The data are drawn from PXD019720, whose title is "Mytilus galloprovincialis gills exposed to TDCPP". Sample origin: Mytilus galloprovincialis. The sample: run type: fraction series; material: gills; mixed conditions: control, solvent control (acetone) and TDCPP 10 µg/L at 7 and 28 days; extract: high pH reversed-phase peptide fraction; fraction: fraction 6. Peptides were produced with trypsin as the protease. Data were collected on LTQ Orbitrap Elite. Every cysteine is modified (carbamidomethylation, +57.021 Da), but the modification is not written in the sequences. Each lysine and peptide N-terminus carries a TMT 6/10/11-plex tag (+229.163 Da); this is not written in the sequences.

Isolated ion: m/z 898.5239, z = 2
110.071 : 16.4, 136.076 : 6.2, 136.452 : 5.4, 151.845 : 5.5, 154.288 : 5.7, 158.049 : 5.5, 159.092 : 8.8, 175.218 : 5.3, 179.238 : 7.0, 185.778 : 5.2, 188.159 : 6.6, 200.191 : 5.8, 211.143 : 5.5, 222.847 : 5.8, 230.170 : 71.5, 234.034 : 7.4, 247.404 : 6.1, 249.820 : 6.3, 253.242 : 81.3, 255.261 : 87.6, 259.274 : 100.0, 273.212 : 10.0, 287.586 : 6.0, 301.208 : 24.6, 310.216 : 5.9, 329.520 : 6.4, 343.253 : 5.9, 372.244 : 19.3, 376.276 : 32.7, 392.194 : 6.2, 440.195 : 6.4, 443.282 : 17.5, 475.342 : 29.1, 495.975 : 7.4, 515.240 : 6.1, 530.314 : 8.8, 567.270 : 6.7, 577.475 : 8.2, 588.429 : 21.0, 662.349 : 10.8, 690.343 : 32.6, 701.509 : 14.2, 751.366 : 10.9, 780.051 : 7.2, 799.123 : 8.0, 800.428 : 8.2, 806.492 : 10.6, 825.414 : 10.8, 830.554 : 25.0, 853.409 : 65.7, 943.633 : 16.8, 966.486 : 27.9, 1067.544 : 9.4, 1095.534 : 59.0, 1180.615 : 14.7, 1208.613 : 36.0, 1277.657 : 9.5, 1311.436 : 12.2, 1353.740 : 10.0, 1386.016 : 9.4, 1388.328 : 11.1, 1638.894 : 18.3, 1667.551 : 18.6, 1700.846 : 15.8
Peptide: AAASCYIELIVK
Confidence: high
Mods: only the fixed ones; Elemental formula: C76[13C]8H140N16[15N]2O22S; Theoretical neutral mass: 1795.0319 Da; Precursor error: +0.7 ppm; Share of listed intensity explained: 49%; Bonds covered: 11 of 11; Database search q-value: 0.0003; Protein: Coatomer subunit beta (MGAL_10B014351, A0A8B6F1F4); Taxon: Mytilus galloprovincialis; Measured neutral mass: 1795.033 Da
Peaks accounted for: y1 (376.276) | y2 (475.342) | y3 (588.429) | y4 (701.509) | y5 (830.554) | y6 (943.633) | b1 (301.208) | b2 (372.244) | b3 (443.282) | b4 (530.314) | b5 (690.343) | b6 (853.409) | b7 (966.486) | b8 (1095.534) | b9 (1208.613) | a1 (273.212) | a5 (662.349) | a6 (825.414) | a8 (1067.544) | a9 (1180.615) | immonium Y (136.076) | intact tag (230.170)